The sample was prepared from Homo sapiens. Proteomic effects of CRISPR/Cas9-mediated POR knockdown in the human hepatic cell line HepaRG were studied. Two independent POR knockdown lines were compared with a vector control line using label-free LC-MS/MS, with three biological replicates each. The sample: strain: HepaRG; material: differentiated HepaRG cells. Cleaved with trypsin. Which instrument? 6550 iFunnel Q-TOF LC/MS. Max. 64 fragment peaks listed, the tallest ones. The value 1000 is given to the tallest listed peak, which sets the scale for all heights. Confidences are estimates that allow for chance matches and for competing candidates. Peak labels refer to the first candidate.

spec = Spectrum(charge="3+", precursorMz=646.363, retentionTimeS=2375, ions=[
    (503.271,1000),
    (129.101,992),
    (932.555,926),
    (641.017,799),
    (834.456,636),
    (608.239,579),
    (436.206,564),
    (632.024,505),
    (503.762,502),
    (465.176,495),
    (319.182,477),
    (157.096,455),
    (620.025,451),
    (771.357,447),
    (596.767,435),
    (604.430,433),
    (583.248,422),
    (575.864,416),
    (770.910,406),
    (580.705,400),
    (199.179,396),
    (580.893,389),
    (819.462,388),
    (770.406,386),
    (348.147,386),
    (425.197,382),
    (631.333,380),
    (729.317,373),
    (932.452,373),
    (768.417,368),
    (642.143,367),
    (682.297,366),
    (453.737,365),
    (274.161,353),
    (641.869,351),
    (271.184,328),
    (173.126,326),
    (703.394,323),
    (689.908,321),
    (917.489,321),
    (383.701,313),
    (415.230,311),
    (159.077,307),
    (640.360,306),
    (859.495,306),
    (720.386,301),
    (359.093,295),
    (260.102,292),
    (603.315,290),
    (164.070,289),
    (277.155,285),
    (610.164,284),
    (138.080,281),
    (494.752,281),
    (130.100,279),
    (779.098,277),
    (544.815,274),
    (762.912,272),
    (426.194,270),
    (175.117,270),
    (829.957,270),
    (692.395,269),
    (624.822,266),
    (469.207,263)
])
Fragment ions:
mz,ion
175.117,y1
819.462,y7
932.555,y8
641.869,y11 2+
770.406,y13 2+
834.456,y14 2+
157.096,b1
453.737,b7 2+
503.271,b8 2+
603.315,b10 2+
703.394,b12 2+
319.182,b5-H2O 2+
494.752,b8-NH3 2+
768.417,b13-NH3 2+
129.101,a1
640.360,p-H2O 3+
770.910,y13 2+ isotope
Possible peptides:
#1 (carb)-IIKPC(cam)NHVLSLSFPIR (good, 85%)
Modified residues: carbamylation on the N-terminus and carbamidomethylation on C5
Chemical formula: C88H145N25O22S
Calculated mass: 1936.0717 Da
Explained intensity: 32%
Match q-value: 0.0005